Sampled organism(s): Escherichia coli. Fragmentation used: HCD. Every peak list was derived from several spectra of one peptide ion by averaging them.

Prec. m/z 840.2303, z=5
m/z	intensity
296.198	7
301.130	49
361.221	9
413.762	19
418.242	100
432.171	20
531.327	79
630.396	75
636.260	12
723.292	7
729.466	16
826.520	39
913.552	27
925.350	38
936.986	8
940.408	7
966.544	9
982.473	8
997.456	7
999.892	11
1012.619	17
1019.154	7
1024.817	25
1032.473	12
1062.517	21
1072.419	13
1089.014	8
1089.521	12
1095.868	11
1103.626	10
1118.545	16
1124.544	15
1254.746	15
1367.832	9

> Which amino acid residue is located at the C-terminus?
R, arginine.

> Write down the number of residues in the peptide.
The peptide is 39 residues long.

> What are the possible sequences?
{"YHMGFSSDFQTDGGLVHLALAFNPSHLEIVSPVVIGSVR": "99%"}

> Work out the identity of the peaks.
{"361.221": "y3", "418.242": "y4", "531.327": "y5", "630.396": "y6", "729.466": "y7", "826.520": "y8", "413.762": "y8²⁺", "913.552": "y9", "1012.619": "y10", "1254.746": "y12", "1367.832": "y13", "999.892": "y29³⁺", "301.130": "b2", "432.171": "b3", "636.260": "b5", "723.292": "b6", "925.350": "b8", "1072.419": "b9", "940.408": "b17²⁺", "1032.473": "b19²⁺", "1089.014": "b20²⁺", "1024.817": "b28³⁺", "1062.517": "b29³⁺", "966.544": "y18-H2O²⁺", "296.198": "PVV internal", "1089.521": "b20²⁺ isotope"}

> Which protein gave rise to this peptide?
2-oxoglutarate dehydrogenase E1 component (sucA, P0AFG3), residues 297 to 335.

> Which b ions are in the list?
b2, b3, b5, b6, b8, b9, b17, b19, b20, b28 and b29.